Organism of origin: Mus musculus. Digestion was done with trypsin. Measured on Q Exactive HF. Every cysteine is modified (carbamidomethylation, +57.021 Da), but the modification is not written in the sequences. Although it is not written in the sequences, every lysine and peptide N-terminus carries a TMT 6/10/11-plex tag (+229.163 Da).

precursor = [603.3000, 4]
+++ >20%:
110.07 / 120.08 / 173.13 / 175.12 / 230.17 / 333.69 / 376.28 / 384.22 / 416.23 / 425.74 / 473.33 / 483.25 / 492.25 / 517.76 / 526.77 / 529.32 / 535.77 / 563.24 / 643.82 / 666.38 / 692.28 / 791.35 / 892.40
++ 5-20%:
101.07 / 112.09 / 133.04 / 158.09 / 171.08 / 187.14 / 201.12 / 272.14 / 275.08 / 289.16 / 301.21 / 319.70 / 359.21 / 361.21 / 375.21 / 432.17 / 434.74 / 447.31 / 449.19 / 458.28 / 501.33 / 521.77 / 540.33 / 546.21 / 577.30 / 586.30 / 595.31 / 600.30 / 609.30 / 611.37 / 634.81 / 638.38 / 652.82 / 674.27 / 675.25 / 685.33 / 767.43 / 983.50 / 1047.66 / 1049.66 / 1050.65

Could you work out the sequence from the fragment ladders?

Neutral precursor mass: 2409.171 Da, from m/z 603.3000 at charge 4+.

y fragments, read from the C-terminus, starting with one water and one proton (19.018):
y1 175.12: +156.10 = R
y2 289.16: +114.04 = N
y3 449.19: +160.03 = C(+57.02)
y4 563.24: +114.05 = N
y5 692.28: +129.04 = E
y6 791.35: +99.07 = V
y7 892.40: +101.05 = T
From: last y ion; to: whole peptide (MH+); difference: 1517.78 = an unread stretch

b ions: N-terminus first, starting mass one proton (1.007):
b1 301.21: +300.20 = A with the terminal +229.16
b2 416.23: +115.02 = D
b3 529.32: +113.09 = L/I
b4 666.38: +137.06 = H
b5 767.43: +101.05 = T
b7 983.50: +216.07 = possibly D + T, or E + S

Across the two ladders, b 983.50 to the complement of y 892.40: 535.29 = an unread stretch

Result: ADLHT<216.07><535.29>TVENCNR, incomplete where a mass is shown. L is written for L/I.

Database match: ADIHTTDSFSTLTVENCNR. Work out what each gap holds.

- TD: calculated 216.075, observed 216.07
- SFSTL: calculated 535.264, observed 535.29
The peptide's calculated mass is 2409.143 Da.

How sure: good, 90%
Assigned peaks:
175.12: y1 +R
289.16: y2 +N
449.19: y3 +C
563.24: y4 +N
692.28: y5 +E
791.35: y6 +V
892.40: y7 +T
301.21: b1 +A
416.23: b2 +D
529.32: b3 +I
666.38: b4 +H
333.69: b4^2
767.43: b5 +T
384.22: b5^2
434.74: b6^2 +T
983.50: b7 +D
492.25: b7^2
535.77: b8^2 +S
609.30: b9^2 +F
652.82: b10^2 +S
158.09: y1-17
272.14: y2-17
432.17: y3-17
546.21: y4-17
674.27: y5-18
675.25: y5-17
375.21: b5-18^2
425.74: b6-18^2
483.25: b7-18^2
526.77: b8-18^2
600.30: b9-18^2
643.82: b10-18^2
501.33: a3
638.38: a4
173.13: internal TV-28
201.12: internal TV
275.08: internal NC
110.07: H immonium
112.09: R-17 immonium
120.08: F immonium
133.04: C(cam) immonium
230.17: cleaved tag